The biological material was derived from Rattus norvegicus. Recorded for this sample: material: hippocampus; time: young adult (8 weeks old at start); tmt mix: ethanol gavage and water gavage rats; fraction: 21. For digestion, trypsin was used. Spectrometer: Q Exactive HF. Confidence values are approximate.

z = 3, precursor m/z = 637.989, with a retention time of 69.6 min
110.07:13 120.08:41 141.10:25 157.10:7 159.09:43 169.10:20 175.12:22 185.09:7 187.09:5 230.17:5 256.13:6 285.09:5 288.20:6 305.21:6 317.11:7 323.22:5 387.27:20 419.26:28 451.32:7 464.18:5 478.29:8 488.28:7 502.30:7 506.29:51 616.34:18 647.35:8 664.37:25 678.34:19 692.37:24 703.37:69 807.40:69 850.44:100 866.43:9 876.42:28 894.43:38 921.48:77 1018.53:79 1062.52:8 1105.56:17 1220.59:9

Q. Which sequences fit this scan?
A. (+304.21)-NSWDSPAFSNDVIR
Estimated probability: 99%
Not ruled out: none found

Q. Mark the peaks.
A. 120.08 (imm F); 141.10 (internal-PA-CO); 157.10 (internal-SP-CO); 159.09 (imm W); 169.10 (internal-PA); 175.12 (y1); 185.09 (internal-SP); 256.13 (internal-SPA); 288.20 (y2); 305.21 (tag ion); 317.11 (internal-SND); 387.27 (y3); 419.26 (b1); 464.18 (internal-FSND); 478.29 (a2); 488.28 (b2-H2O); 502.30 (y4); 506.29 (b2); 616.34 (y5); 664.37 (a3); 692.37 (b3); 703.37 (y6); 807.40 (b4); 850.44 (y7); 866.43 (a5); 876.42 (b5-H2O); 894.43 (b5); 921.48 (y8); 1018.53 (y9); 1062.52 (b7); 1105.56 (y10); 1220.59 (y11)

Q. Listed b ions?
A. b1, b2, b3, b4, b5 and b7.

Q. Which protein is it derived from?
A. IQ motif and SEC7 domain-containing protein 1 (Iqsec1, A0A0G2JUG7), residues 510 to 523.

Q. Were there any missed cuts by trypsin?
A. There are none.